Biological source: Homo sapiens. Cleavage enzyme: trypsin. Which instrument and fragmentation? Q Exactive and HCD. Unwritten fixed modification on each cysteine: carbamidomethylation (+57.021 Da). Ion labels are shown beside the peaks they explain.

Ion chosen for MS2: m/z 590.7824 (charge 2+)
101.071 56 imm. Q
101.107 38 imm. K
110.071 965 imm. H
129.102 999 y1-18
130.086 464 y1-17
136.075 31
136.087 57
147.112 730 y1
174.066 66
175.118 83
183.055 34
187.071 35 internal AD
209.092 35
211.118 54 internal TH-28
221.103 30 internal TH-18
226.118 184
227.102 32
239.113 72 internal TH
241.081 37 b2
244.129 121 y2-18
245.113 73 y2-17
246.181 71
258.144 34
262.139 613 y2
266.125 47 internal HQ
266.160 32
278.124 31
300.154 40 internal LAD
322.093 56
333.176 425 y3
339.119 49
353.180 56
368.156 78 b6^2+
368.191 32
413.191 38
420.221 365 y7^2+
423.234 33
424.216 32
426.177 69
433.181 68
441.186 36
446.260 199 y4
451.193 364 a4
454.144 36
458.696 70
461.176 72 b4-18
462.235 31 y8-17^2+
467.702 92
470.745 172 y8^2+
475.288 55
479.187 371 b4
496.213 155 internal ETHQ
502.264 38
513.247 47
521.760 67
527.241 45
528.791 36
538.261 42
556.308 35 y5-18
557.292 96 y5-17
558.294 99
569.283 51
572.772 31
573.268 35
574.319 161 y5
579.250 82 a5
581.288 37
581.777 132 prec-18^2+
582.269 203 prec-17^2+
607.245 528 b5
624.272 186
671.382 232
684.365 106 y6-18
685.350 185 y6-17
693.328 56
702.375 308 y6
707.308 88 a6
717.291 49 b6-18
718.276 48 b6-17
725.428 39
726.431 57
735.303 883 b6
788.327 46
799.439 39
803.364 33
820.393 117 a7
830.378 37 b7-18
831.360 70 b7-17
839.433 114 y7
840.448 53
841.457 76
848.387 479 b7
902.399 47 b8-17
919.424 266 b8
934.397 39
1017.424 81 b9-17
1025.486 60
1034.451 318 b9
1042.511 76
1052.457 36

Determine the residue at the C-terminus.
K, that is, lysine.

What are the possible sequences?
[Gln->pyro-Glu]-QETHQQLADK (prob. 99%)

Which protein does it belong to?
Small ribosomal subunit protein uS5m (MRPS5, P82675), residues 356 to 365.

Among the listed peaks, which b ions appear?
b2, b4, b5, b6, b7, b8 and b9.